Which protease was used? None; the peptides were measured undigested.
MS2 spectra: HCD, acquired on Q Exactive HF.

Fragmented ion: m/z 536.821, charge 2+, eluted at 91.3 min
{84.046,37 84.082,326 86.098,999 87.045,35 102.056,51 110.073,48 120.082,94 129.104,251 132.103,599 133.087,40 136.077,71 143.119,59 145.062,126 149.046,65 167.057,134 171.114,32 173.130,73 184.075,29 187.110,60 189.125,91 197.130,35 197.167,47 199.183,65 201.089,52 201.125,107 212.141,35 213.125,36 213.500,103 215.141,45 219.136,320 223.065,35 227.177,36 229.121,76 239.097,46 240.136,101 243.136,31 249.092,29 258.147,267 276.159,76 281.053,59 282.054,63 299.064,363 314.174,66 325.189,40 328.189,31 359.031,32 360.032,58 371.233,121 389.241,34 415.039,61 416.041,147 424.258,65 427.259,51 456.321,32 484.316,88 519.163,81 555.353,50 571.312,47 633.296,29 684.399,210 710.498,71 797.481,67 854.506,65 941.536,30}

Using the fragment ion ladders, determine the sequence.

The precursor appears at m/z 536.821 with charge 2+; its neutral mass is 1071.627 Da.

Reading from the C-terminal end, the y series starts at water plus a proton (19.018):
y1 132.103: +113.085 = L/I
y2 219.136: +87.033 = S
y3 276.159: +57.023 = G
y4 389.241: +113.082 = L/I
Delta mass, final y ion to intact peptide (MH+): 683.39 = an unresolved gap

The b series is read from the N-terminus and starts from a proton (1.007):
b2 258.147: +257.140 = a gap (could be E + K, or R + T, in either order)
b3 371.233: +113.086 = L/I
b4 484.316: +113.083 = L/I
b5 555.353: +71.037 = A
b6 684.399: +129.046 = E
b7 797.481: +113.082 = L/I
b8 854.506: +57.025 = G
b9 941.536: +87.030 = S
Remainder from the last b ion to MH+ minus water: 113.09 = L/I

Partial sequence: [257.140 Da]LLAELGSL. L = Leu or Ile.

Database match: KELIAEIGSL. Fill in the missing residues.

257.140 Da is KE, whose residues add up to 257.138.
The peptide's calculated mass is 1071.618 Da.

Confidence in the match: near certain
Fragment assignments: 84.046 -> imm. E-H2O, 84.082 -> imm. K-NH3, 86.098 -> imm. L/I, 102.056 -> imm. E, 132.103 -> y_1+, 143.119 -> internal IG-CO, 145.062 -> internal GS, 171.114 -> internal IG, 199.183 -> internal LI-CO, 201.089 -> internal AE, 201.125 -> y_2-H2O+, 215.141 -> internal EL-CO, 219.136 -> y_2+, 227.177 -> internal LI, 240.136 -> b_2-H2O+, 243.136 -> internal EL, 258.147 -> b_2+, 276.159 -> y_3+, 314.174 -> internal IAE, 371.233 -> b_3+, 389.241 -> y_4+, 427.259 -> internal ELIA, 456.321 -> a_4+, 484.316 -> b_4+, 555.353 -> b_5+, 571.312 -> y_6-H2O+, 684.399 -> b_6+, 797.481 -> b_7+, 854.506 -> b_8+, 941.536 -> b_9+